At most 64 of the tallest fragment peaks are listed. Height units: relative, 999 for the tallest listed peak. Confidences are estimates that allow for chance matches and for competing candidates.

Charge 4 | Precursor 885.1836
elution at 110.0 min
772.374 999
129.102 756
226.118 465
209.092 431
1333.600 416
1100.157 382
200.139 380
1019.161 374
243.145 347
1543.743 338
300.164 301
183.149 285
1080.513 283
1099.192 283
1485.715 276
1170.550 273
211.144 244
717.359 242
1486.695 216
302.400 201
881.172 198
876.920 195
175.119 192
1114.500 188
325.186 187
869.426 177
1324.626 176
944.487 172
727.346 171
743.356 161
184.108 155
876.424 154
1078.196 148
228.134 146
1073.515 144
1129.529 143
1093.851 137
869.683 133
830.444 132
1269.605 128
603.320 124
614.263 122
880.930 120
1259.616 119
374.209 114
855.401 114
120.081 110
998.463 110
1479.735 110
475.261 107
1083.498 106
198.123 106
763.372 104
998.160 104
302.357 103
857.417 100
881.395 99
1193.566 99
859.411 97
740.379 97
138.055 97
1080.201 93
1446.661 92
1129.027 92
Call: NKGPSPVSSEGIKDFFSM(ox)KPEWENLNQSNVR
Confidence: probable
PTMs: oxidation on M18
Elemental formula: C154H237N43O51S
Monoisotopic mass: 3536.6994 Da
Precursor error: +1.7 ppm
Matched intensity: 48%
Backbone bonds with an ion: 14 of 30
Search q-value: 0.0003
Observed mass: 3536.705 Da
Peak identities:
772.374 999 b15(2+)
129.102 756 ?
226.118 465 b2-NH3
209.092 431 ?
1333.600 416 y22-H2O(2+)
1100.157 382 ?
200.139 380 internal NL-CO
1019.161 374 ?
243.145 347 b2
1543.743 338 b15
300.164 301 b3
183.149 285 ?
1080.513 283 ?
1099.192 283 y29(3+)
1485.715 276 y12
1170.550 273 ?
211.144 244 ?
717.359 242 y6
1486.695 216 y12 isotope
302.400 201 ?
881.172 198 ?
876.920 195 ?
175.119 192 y1
1114.500 188 ?
325.186 187 ?
869.426 177 ?
1324.626 176 ?
944.487 172 y8
727.346 171 ?
743.356 161 y12(2+)
184.108 155 ?
876.424 154 ?
1078.196 148 ?
228.134 146 internal NL
1073.515 144 y9
1129.529 143 y18(2+) isotope
1093.851 137 ?
869.683 133 ?
830.444 132 y7
1269.605 128 y21-NH3(2+)
603.320 124 y5
614.263 122 ?
880.930 120 y14(2+)
1259.616 119 y10
374.209 114 ?
855.401 114 ?
120.081 110 imm(F)
998.463 110 ?
1479.735 110 ?
475.261 107 y4
1083.498 106 ?
198.123 106 ?
763.372 104 b15-H2O(2+)
998.160 104 ?
302.357 103 ?
857.417 100 ?
881.395 99 ?
1193.566 99 ?
859.411 97 ?
740.379 97 ?
138.055 97 ?
1080.201 93 y28(3+)
1446.661 92 ?
1129.027 92 y18(2+)

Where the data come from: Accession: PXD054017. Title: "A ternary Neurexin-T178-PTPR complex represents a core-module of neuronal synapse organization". Species in the dataset: Mus musculus and Rattus norvegicus. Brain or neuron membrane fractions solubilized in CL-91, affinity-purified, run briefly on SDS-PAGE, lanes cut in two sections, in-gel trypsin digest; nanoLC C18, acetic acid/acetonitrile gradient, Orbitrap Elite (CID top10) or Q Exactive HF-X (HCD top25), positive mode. Experimental condition: material: brain membrane fraction; treatment: none (input membranes); method: Q Exactive HF-X, HCD top25. For digestion, trypsin was used. The spectra were recorded with HCD fragmentation.